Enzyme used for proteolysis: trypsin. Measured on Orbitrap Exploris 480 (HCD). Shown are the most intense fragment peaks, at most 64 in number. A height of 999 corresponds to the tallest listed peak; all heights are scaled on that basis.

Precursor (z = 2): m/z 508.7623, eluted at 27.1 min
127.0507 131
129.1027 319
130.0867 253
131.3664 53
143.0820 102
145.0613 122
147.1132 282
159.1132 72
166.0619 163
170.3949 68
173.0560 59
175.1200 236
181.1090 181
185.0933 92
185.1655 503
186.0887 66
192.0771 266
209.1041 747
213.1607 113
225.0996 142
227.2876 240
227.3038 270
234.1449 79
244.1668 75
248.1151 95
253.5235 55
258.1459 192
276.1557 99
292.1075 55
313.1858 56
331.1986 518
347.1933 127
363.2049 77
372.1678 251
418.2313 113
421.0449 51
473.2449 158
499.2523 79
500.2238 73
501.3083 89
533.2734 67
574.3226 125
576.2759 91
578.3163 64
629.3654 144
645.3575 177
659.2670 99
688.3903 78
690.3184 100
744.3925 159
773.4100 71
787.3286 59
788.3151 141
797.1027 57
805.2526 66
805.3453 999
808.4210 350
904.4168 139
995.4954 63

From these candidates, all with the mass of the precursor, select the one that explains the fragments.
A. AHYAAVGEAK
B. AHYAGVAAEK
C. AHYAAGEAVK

Best fit: B

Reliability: confident, 99%
Fragment ions:
129.1027  y1-18
130.0867  y1-17
147.1132  y1
181.1090  a2
209.1041  b2
258.1459  y2-18
276.1557  y2
347.1933  y3
372.1678  b3
418.2313  y4
473.2449  y9^2
500.2238  b5
574.3226  y6
645.3575  y7
808.4210  y8